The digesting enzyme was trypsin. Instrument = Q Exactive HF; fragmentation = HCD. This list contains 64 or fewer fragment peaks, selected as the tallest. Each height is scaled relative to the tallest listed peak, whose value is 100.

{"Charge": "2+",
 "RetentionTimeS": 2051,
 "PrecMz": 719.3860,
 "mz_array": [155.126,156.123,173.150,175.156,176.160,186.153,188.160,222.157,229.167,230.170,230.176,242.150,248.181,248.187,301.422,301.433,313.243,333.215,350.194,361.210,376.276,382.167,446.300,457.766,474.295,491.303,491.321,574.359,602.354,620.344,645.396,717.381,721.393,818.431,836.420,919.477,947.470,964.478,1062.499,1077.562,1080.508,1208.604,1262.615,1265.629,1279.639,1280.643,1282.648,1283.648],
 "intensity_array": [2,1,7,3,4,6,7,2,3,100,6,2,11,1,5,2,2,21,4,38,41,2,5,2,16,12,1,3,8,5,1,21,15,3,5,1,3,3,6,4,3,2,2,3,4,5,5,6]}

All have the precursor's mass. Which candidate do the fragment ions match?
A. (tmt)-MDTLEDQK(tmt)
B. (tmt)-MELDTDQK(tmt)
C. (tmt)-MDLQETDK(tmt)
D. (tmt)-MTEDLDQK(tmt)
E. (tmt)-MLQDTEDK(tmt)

The peptide is (tmt)-MLQDTEDK(tmt) (E). Per candidate, the matched b and y ions number 4 for A, 4 for B, 8 for C, 4 for D and 14 for E.

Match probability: 99%
Explained peaks: 376.276 -> y1 +K(tmt) | 491.303 -> y2 +D | 620.344 -> y3 +E | 721.393 -> y4 +T | 836.420 -> y5 +D | 964.478 -> y6 +Q | 1077.562 -> y7 +L | 361.210 -> b1 +(tmt)-M | 474.295 -> b2 +L | 602.354 -> b3 +Q | 717.381 -> b4 +D | 818.431 -> b5 +T | 947.470 -> b6 +E | 1062.499 -> b7 +D | 333.215 -> a1 | 446.300 -> a2 | 574.359 -> a3 | 919.477 -> a6 | 242.150 -> internal LQ | 230.170 -> whole tag